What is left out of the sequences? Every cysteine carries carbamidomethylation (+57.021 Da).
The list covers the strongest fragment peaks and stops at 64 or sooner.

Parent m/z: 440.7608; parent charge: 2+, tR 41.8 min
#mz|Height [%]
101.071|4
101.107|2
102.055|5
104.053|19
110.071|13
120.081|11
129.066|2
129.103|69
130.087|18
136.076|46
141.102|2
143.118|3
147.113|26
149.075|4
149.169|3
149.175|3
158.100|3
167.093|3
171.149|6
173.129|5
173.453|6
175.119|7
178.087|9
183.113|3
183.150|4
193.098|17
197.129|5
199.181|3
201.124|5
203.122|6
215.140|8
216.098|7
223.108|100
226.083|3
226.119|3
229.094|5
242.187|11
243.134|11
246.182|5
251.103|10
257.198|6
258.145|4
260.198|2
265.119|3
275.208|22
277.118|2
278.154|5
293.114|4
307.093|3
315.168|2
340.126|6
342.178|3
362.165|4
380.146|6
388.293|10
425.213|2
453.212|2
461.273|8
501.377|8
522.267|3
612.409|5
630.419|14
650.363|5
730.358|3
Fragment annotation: 147.113 -> y1 +K; 275.208 -> y2 +K; 388.293 -> y3 +I; 501.377 -> y4 +I; 630.419 -> y5 +E; 251.103 -> b2 +SY; 380.146 -> b3 +E; 129.103 -> y1-H2O; 130.087 -> y1-NH3; 257.198 -> y2-H2O; 612.409 -> y5-H2O; 223.108 -> a2; 215.140 -> int EI-CO; 242.187 -> int IK; 243.134 -> int EI; 265.119 -> int YE-CO; 293.114 -> int YE; 101.107 -> K immonium; 102.055 -> E immonium; 136.076 -> Y immonium
Call: SYEIIKK
ID confidence: high
Alternatives: -
PTMs: none | Theoretical neutral mass: 879.5066 Da | Precursor mass error: +0.5 ppm | Share of listed intensity explained: 63% | Bond coverage: 5 of 6 | Protein: MutL protein (HMPREF0397_1008, D5RCS3) | Protein's organism: Fusobacterium nucleatum | Order not fixed by the main ion series: S1-Y2

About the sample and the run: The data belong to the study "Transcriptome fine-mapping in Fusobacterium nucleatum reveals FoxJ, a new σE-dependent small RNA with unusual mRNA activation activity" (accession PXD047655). Species of origin: Fusobacterium nucleatum subsp. nucleatum ATCC 23726. Experimental condition: strain: ATCC 23726; material: cells; genome: NZ_CP028109.1. Proteolysis: trypsin. The fragmentation method was HCD, and the measurements were made on Orbitrap Fusion.